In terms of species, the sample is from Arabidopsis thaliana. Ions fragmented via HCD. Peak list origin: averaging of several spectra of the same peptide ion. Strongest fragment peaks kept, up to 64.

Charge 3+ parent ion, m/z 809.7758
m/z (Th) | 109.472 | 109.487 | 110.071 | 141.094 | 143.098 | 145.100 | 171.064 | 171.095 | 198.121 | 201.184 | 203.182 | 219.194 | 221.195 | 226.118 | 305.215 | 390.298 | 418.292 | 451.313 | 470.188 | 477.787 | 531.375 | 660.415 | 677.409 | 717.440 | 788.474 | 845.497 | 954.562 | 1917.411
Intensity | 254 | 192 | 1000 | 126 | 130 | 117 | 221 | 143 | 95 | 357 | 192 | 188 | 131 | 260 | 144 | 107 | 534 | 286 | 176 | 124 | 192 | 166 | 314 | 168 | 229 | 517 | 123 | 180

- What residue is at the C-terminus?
  K, lysine.

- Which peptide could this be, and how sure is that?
    (itraq8)-LIEGAGHLPQEDWPEK(itraq8), 0.99

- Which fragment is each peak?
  {"Imm-H": 110.071, "internal PQ-CO": 198.121, "internal PQ": 226.118, "a1": 390.298, "b1": 418.292, "y1": 451.313, "internal PQED": 470.188, "b2": 531.375, "b3": 660.415, "y3": 677.409, "b4": 717.440, "b5": 788.474, "b6": 845.497}

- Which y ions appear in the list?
  y1 and y3.

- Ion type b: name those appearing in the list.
  b1, b2, b3, b4, b5 and b6.

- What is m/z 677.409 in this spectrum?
  That's y3 at m/z 677.409, in other words the last 3 residues (PEK), charge 1+.